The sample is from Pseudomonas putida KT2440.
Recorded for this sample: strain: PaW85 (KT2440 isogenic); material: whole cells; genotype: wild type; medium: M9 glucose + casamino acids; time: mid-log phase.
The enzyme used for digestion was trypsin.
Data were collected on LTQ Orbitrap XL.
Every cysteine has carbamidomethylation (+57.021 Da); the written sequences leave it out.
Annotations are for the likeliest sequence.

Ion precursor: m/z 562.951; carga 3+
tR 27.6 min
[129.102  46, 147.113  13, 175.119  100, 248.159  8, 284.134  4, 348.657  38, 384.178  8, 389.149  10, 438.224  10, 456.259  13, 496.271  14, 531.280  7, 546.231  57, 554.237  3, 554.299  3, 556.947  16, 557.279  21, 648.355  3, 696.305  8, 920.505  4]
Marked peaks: 147.113 is y1, 248.159 is y2, 648.355 is y6, 920.505 is y9, 496.271 is y10++, 438.224 is b4, 284.134 is b5++, 696.305 is b6, 348.657 is b6++, 384.178 is b7++, 129.102 is y1-H2O, 556.947 is p-H2O+++, 557.279 is p-NH3+++
Top candidate: GRSHEEAGSKDLATTK
Confidence: fairly confident, 90%
Competing matches: none found
Explained intensity: 50% | Cleavages seen: 7 of 15 | Protein: Ubiquinol oxidase subunit 2 (cyoA, Q88PN7) | Location: 284-299 | Protein's organism: Pseudomonas putida | Precursor neutral mass: 1685.831 Da | Stretches of unproven order: G1-H4, G8-K10, D11-T14